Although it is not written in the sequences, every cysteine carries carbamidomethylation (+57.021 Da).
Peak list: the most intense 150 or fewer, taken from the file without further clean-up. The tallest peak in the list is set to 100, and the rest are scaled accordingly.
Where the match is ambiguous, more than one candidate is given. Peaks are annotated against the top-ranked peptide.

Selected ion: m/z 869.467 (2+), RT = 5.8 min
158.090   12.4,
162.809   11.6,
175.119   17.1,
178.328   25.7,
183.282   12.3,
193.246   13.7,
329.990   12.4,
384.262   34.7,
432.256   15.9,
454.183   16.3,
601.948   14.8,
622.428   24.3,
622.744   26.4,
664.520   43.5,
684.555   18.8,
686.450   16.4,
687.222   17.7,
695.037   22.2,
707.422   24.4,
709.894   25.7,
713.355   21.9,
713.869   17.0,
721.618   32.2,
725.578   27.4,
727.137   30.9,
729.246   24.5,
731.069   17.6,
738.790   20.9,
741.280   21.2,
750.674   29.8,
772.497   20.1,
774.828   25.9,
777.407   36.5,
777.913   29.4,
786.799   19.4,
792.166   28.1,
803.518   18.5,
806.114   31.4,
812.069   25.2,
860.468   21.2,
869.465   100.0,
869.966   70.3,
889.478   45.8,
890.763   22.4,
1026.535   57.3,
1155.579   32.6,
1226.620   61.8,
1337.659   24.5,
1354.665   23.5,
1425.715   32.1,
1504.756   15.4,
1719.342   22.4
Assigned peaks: 158.090 -> y1-NH3, 175.119 -> y1, 384.262 -> b4, 432.256 -> y3, 713.355 -> y12 2+, 777.407 -> y13 2+, 777.913 -> y13 2+ iso1, 860.468 -> prec-H2O 2+, 869.465 -> prec 2+, 869.966 -> prec 2+ iso1, 889.478 -> y7, 1026.535 -> y8, 1155.579 -> y9, 1226.620 -> y10, 1337.659 -> y11-NH3, 1354.665 -> y11, 1425.715 -> y12
Plausible peptides:
#1 ALKAQAEHAEKEKER, firm
Modified residues: none
Formula: C73H124N24O25
Monoisotopic mass: 1736.9169 Da
Bonds covered: 9 of 14
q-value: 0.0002
Neutral mass: 1736.919 Da
Order not shown by the fragments: A1-L2, A9-E12, K13-E14

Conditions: organism=Homo sapiens. The study asks how PRMT2/4-mediated arginine methylation regulates BRD4 in transcription and DNA repair. Myc-BRD4 expressed in HEK293T cells was immunoprecipitated, gel-separated and digested to map arginine methylation sites by LC-MS/MS. Experimental condition: strain: HEK293T; material: Myc-BRD4 immunoprecipitate gel band; genotype: overexpression of Myc-BRD4. Enzymatic digestion was performed using trypsin. Note that the data were acquired on Orbitrap Fusion Lumos with HCD fragmentation.